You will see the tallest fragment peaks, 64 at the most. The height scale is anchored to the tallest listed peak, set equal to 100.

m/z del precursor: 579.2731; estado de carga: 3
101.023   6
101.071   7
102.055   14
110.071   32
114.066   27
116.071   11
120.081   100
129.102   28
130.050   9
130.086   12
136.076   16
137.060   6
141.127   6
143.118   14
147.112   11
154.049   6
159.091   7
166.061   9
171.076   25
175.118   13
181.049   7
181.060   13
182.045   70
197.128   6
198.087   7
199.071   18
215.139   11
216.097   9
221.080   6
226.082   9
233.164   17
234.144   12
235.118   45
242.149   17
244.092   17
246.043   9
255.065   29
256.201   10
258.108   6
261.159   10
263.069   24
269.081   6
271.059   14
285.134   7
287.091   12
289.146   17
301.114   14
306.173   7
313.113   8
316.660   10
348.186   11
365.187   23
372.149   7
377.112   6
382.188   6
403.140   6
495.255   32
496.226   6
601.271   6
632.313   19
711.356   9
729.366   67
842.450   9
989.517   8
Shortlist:
* DM[+15.9949]NEGALFLPHFNSK, very strong
Molecular formula: C77H114N20O24S | Cleavages seen: 10 of 14 | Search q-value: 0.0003 | Neutral mass: 1734.797 Da | Cleavage: one end was not made by the enzyme | Order not fixed by the main ion series: D1-M2, E4-L7
Explained peaks: imm(E) (102.055) | imm(H) (110.071) | imm(F) (120.081) | y1-18 (129.102) | y1-17 (130.086) | y1 (147.112) | b2-64 (199.071) | y2 (234.144) | int(GAL) (242.149) | int(EGA) (258.108) | b2 (263.069) | int(NEG) (301.114) | b3-64 (313.113) | y5^2+ (316.660) | y3 (348.186) | y6^2+ (365.187) | int(NEGA) (372.149) | b3 (377.112) | int(PHF) (382.188) | y4 (495.255) | int(PHFN) (496.226) | y5 (632.313) | y6-18 (711.356) | y6 (729.366) | y7 (842.450) | y8 (989.517)

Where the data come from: Cleavage enzyme: trypsin.